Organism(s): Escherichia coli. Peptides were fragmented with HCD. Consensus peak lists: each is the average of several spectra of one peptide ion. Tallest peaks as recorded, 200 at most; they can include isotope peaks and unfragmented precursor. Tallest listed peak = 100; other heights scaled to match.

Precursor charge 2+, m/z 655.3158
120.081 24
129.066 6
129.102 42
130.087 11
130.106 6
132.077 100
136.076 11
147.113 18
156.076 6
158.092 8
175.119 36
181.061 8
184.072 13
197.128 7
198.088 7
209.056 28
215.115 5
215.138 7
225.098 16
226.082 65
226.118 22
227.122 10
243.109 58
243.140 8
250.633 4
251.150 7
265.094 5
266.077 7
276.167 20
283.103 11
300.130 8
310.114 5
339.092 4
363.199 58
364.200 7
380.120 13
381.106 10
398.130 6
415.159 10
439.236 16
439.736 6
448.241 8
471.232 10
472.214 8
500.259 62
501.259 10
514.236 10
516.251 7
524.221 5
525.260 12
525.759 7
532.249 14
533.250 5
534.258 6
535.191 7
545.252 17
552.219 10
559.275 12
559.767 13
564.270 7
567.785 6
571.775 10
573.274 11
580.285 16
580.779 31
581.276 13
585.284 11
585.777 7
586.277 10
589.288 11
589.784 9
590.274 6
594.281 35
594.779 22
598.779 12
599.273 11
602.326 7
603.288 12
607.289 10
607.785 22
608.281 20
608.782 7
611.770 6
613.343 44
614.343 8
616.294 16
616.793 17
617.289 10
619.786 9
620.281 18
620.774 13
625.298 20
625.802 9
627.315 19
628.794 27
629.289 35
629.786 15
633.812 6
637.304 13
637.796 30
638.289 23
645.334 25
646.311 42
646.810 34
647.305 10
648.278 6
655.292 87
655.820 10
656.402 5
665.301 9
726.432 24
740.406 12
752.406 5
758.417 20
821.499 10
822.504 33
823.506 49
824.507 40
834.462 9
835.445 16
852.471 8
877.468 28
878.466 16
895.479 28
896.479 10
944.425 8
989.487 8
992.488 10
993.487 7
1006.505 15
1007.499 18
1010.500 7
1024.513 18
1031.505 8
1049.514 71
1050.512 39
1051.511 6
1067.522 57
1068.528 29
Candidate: NQGDHL[+31.9898]LHSTR - 0.99
Mods: dioxidation on L6
Calculated monoisotopic mass: 1308.6171 Da
Share of listed intensity explained: 40%
Bond coverage: 9 of 10
Order taken from the database: N1-Q2
Ions assigned: y1-NH3 (158.092) | y1 (175.119) | a2 (215.115) | b2-H2O (225.098) | b2-NH3 (226.082) | b2 (243.109) | internal LH (251.150) | y2 (276.167) | b3-NH3 (283.103) | b3 (300.130) | internal GDH (310.114) | y3 (363.199) | y3+i (364.200) | b4-NH3 (398.130) | b4 (415.159) | y7-H2O^2 (439.236) | y7-H2O^2+i (439.736) | y7^2 (448.241) | y4 (500.259) | y4+i (501.259) | a5 (524.221) | y9-H2O^2 (525.260) | y9-H2O^2+i (525.759) | b5-NH3 (535.191) | b5 (552.219) | y10-H2O^2 (589.288) | y10-H2O^2+i (589.784) | y5 (613.343) | y5+i (614.343) | precursor-H2O^2 (646.311) | precursor-H2O^2+i (646.810) | precursor-H2O^2+2i (647.305) | y6-H2O (740.406) | y6 (758.417) | y7-H2O (877.468) | y7-H2O+i (878.466) | y7 (895.479) | y7+i (896.479) | y8-H2O (992.488) | y8-H2O+i (993.487) | y8 (1010.500) | y9-H2O (1049.514) | y9-H2O+i (1050.512) | y9-H2O+2i (1051.511) | y9 (1067.522) | y9+i (1068.528)